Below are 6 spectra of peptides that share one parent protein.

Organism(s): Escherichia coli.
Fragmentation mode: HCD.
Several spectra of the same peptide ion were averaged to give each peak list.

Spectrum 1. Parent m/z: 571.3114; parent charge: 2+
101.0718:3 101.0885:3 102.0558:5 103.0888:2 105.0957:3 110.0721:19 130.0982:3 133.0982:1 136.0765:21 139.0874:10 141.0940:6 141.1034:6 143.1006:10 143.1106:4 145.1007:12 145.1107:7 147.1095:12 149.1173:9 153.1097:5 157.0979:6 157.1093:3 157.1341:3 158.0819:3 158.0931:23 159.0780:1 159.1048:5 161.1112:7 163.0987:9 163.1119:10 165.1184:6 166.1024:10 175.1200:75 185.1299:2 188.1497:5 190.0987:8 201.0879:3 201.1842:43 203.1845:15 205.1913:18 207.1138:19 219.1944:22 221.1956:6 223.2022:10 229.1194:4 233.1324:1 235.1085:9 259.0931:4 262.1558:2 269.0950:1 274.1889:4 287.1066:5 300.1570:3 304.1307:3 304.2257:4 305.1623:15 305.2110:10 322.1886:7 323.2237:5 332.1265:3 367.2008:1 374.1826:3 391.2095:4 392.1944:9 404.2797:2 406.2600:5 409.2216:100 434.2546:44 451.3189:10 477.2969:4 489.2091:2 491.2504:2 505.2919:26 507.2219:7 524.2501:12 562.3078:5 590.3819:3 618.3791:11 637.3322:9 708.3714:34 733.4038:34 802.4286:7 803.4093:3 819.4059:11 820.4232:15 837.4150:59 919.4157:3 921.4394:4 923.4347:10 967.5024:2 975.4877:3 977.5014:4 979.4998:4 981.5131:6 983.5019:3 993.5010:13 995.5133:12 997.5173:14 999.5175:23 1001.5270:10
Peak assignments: y_1 = 175.1200, y_2 = 322.1886, y_3 = 409.2216, y_4 = 524.2501, y_5 = 637.3322, y_6 = 708.3714, b_1 = 434.2546, b_2 = 505.2919, b_3 = 618.3791, b_4 = 733.4038, b_6 = 967.5024, y_1-H2O = 157.1093, y_1-NH3 = 158.0931, y_2-NH3 = 305.1623, y_3-H2O = 391.2095, y_3-NH3 = 392.1944, y_4-NH3 = 507.2219, b_5-H2O = 802.4286, a_1 = 406.2600, a_2 = 477.2969, a_3 = 590.3819, prec-H2O++ = 562.3078, AL-CO internal = 157.1341, AL internal = 185.1299, SF-CO internal = 207.1138, LD internal = 229.1194, SF internal = 235.1085, ALD internal = 300.1570, immonium E = 102.0558, cleaved tag = 305.2110
Candidates, best first:
* (itraq8)-EALDSFR	99%

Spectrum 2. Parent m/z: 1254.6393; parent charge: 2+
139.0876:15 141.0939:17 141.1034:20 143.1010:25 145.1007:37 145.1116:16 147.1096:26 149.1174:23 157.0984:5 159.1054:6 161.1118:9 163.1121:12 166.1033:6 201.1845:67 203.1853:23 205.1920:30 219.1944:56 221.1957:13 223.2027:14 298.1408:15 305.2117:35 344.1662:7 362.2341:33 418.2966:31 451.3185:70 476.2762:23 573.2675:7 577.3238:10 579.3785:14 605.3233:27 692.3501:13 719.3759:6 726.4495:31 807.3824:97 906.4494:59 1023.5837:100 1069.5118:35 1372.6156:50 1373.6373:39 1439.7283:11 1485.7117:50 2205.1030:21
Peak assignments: y_1 = 451.3185, y_2 = 579.3785, y_3 = 726.4495, y_6 = 1023.5837, b_1 = 362.2341, b_2 = 476.2762, b_3 = 605.3233, b_4 = 692.3501, b_5 = 807.3824, b_6 = 906.4494, b_7 = 1069.5118, b_10 = 1372.6156, b_11 = 1485.7117, a_3 = 577.3238, PAE internal = 298.1408, PAEFQ internal = 573.2675, cleaved tag = 305.2117, b_10 M+1 = 1373.6373
Candidates, best first:
* (itraq8)-GNESDVYSSEIPAEFQK(itraq8)	99%

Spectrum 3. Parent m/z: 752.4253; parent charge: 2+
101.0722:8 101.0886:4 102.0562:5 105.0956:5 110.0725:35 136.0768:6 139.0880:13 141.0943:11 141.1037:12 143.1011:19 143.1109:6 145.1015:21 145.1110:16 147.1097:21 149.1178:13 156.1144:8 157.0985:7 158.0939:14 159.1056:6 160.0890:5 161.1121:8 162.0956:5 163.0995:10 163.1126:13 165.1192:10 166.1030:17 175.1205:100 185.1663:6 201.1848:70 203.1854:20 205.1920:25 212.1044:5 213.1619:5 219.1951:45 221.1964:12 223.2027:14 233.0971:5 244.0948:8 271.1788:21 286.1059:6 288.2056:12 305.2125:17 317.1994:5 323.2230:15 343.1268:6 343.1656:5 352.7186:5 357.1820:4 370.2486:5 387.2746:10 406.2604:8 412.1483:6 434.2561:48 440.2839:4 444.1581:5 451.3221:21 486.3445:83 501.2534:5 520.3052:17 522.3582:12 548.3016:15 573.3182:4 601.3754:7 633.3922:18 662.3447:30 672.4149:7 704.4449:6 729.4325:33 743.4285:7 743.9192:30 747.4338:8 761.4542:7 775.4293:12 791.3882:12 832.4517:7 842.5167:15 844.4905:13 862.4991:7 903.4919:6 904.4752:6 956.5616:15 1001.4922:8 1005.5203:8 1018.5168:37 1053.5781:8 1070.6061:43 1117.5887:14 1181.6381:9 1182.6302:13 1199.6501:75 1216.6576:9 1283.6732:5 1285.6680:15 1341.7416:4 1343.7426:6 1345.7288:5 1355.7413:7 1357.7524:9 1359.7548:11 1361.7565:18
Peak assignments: y_1 = 175.1205, y_2 = 288.2056, y_3 = 387.2746, y_4 = 486.3445, y_5 = 601.3754, y_6 = 672.4149, y_7 = 729.4325, y_8 = 842.5167, y_9 = 956.5616, y_10 = 1070.6061, b_1 = 434.2561, b_2 = 548.3016, b_3 = 662.3447, b_4 = 775.4293, b_5 = 832.4517, b_6 = 903.4919, b_7 = 1018.5168, b_8 = 1117.5887, b_9 = 1216.6576, y_1-NH3 = 158.0939, y_2-NH3 = 271.1788, y_3-NH3 = 370.2486, y_10-NH3 = 1053.5781, b_7-NH3 = 1001.4922, a_1 = 406.2604, a_2 = 520.3052, a_4 = 747.4338, prec-H2O++ = 743.4285, prec-NH3++ = 743.9192, VL-CO internal = 185.1663, VL internal = 213.1619, GAD internal = 244.0948, GADV internal = 343.1656, LGAD internal = 357.1820, immonium E = 102.0562, cleaved tag = 305.2125
Candidates, best first:
* (itraq8)-ENNLGADVVLR	99%

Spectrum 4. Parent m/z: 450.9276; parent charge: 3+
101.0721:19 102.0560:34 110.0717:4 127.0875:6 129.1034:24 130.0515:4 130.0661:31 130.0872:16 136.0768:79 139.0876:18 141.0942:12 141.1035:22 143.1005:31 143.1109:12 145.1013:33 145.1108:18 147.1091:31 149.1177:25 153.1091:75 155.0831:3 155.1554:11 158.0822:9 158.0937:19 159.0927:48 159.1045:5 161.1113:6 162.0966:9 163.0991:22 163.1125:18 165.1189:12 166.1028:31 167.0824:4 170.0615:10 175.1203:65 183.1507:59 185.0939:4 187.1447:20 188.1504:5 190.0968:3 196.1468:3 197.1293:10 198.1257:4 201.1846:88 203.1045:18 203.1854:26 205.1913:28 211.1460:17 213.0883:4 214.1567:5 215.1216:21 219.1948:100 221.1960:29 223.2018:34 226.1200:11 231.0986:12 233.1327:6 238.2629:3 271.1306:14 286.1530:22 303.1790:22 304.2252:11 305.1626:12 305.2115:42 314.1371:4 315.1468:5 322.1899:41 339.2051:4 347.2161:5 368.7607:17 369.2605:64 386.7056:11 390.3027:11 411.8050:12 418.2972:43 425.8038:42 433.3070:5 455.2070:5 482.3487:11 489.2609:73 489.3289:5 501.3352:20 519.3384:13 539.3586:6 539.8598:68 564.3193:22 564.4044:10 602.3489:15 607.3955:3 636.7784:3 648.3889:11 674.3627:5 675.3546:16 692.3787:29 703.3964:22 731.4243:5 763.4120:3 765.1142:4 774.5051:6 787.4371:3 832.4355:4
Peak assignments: y_1 = 175.1203, y_2 = 303.1790, y_3 = 489.2609, y_4 = 602.3489, y_5 = 703.3964, y_6 = 832.4355, b_1 = 418.2972, b_2 = 519.3384, b_3 = 648.3889, y_1-NH3 = 158.0937, y_2-NH3 = 286.1530, b_2-H2O = 501.3352, b_4-H2O = 731.4243, a_1 = 390.3027, immonium Q = 101.0721, immonium E = 102.0560, immonium W = 159.0927, cleaved tag = 305.2115
Candidates, best first:
* (itraq8)-ITETIWQR	99%

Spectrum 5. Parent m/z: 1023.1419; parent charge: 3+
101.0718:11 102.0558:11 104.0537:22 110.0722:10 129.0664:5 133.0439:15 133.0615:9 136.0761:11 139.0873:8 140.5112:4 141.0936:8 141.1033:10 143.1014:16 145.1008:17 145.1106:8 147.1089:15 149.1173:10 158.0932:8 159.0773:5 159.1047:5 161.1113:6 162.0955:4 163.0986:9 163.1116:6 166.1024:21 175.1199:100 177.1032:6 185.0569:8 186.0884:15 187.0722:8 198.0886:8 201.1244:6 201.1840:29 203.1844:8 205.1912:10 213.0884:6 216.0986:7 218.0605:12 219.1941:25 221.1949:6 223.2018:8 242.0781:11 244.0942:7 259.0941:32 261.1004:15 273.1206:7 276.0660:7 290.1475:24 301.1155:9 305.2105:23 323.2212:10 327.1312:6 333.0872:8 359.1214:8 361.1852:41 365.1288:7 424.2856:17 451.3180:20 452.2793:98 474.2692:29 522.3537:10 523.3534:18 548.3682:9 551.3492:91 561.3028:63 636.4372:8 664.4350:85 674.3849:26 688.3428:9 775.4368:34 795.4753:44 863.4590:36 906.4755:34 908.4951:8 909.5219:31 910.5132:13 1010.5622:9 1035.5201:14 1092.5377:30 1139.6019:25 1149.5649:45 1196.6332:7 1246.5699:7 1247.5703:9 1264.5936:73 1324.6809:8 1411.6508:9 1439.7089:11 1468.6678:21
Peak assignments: y_1 = 175.1199, y_2 = 290.1475, y_3 = 361.1852, y_4 = 474.2692, y_5 = 561.3028, y_6 = 674.3849, y_7 = 775.4368, y_8 = 906.4755, y_9 = 1035.5201, y_10 = 1092.5377, y_11 = 1149.5649, y_12 = 1264.5936, y_13 = 1411.6508, y_14 = 1468.6678, b_1 = 452.2793, b_2 = 551.3492, b_3 = 664.4350, b_4 = 795.4753, b_5 = 909.5219, b_6 = 1010.5622, b_7 = 1139.6019, b_8 = 1196.6332, b_9 = 1324.6809, b_10 = 1439.7089, y_1-NH3 = 158.0932, y_2-NH3 = 273.1206, y_12-H2O = 1246.5699, y_12-NH3 = 1247.5703, a_1 = 424.2856, a_2 = 523.3534, a_3 = 636.4372, EG-CO internal = 159.0773, GQ internal = 186.0884, EG internal = 187.0722, NT-H2O internal = 198.0886, LS internal = 201.1244, NT internal = 216.0986, C(cam)G internal = 218.0605, QD internal = 244.0942, DC(cam) internal = 276.0660, GQD internal = 301.1155, DC(cam)G internal = 333.0872, N(deam)GGE internal = 359.1214, C(cam)GF internal = 365.1288, immonium Q = 101.0718, immonium E = 102.0558, immonium M = 104.0537, immonium C(cam) = 133.0439, cleaved tag = 305.2105, b_5 M+1 = 910.5132
Candidates, best first:
* (itraq8)-FVLMNTEGQDC(cam)GFN(deam)GGEMTLSLADR	99%

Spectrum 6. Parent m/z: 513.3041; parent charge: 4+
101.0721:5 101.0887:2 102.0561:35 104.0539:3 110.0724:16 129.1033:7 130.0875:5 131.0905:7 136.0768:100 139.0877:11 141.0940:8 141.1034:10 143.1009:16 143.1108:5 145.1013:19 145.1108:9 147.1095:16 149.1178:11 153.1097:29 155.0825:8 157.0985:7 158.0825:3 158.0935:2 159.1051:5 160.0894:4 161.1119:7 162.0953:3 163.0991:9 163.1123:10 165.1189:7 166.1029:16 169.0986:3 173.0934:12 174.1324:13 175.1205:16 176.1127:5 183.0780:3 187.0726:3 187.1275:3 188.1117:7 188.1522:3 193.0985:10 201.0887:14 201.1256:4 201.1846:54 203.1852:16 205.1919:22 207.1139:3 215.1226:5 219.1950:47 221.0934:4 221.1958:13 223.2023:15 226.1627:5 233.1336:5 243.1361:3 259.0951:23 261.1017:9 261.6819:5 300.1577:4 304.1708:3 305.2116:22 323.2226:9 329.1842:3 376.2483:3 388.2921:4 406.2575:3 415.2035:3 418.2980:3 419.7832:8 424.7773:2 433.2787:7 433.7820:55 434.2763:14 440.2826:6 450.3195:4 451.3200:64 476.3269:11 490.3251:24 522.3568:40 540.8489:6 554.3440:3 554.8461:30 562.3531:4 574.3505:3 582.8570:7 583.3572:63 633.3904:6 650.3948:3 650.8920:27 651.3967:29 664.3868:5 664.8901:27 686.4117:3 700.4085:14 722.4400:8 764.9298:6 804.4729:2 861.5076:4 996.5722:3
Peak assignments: y_1 = 451.3200, y_1++ = 226.1627, y_2 = 522.3568, y_2++ = 261.6819, y_3 = 651.3967, y_4 = 722.4400, b_2++ = 433.7820, b_3++ = 490.3251, b_4++ = 554.8461, b_5++ = 583.3572, b_6++ = 664.8901, b_7++ = 700.4085, b_8++ = 764.9298, y_3-H2O = 633.3904, b_2-H2O++ = 424.7773, b_5-H2O++ = 574.3505, a_1 = 406.2575, LEG internal = 300.1577, immonium E = 102.0561, immonium Y = 136.0768, cleaved tag = 305.2116, b_2++ M+1 = 434.2763
Candidates, best first:
* (itraq8)-EK(itraq8)LEGYAEAK(itraq8)	99%

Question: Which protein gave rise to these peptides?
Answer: Valine--tRNA ligase (valS, P07118).

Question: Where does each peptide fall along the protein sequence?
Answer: GNESDVYSSEIPAEFQK (318-334), ENNLGADVVLR (457-467), FVLMNTEGQDCGFNGGEMTLSLADR (651-675), EALDSFR (690-696), ITETIWQR (757-764), EKLEGYAEAK (929-938).

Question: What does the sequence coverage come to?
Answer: 8% of the sequence (78 out of 951 residues).